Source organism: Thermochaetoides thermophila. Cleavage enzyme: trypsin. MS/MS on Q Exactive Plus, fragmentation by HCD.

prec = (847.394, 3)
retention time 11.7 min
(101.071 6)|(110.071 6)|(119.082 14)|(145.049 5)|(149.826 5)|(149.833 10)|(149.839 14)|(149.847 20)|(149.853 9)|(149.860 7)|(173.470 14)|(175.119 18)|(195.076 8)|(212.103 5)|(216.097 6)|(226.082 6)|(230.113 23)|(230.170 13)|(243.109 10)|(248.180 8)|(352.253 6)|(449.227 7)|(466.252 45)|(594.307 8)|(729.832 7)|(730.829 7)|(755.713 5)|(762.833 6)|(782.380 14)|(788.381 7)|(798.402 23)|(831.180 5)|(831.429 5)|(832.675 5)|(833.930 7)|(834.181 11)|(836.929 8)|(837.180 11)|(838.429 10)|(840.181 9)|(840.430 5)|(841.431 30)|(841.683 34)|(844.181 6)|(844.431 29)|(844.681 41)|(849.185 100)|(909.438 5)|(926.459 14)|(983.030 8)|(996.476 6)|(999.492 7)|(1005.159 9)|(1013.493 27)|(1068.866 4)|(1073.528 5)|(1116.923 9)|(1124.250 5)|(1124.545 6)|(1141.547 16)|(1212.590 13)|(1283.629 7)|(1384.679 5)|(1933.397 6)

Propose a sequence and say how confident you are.
1) TQNQNQAQDQTAAQSQGFQPGHR | 0.99

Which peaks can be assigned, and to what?
466.252 is y4; 1013.493 is y9; 798.402 is y7; 230.113 is b2; 175.119 is y1; 1141.547 is y10; 926.459 is y8; 1212.590 is y11; 594.307 is y5; 449.227 is y4-NH3; 1283.629 is y12; 996.476 is y9-NH3; 110.071 is immonium H; 101.071 is immonium Q; 909.438 is y8-NH3; 1384.679 is y13; 212.103 is b2-H2O

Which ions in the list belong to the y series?
y1, y4, y5, y7, y8, y9, y10, y11, y12 and y13.

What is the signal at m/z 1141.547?
Identity of m/z 1141.547: y10 - the last 10 residues (QSQGFQPGHR), charge 1+.

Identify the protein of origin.
RNB domain-containing protein (CTHT_0027950, G0S7F4, Chaetomium thermophilum), residues 293 to 315.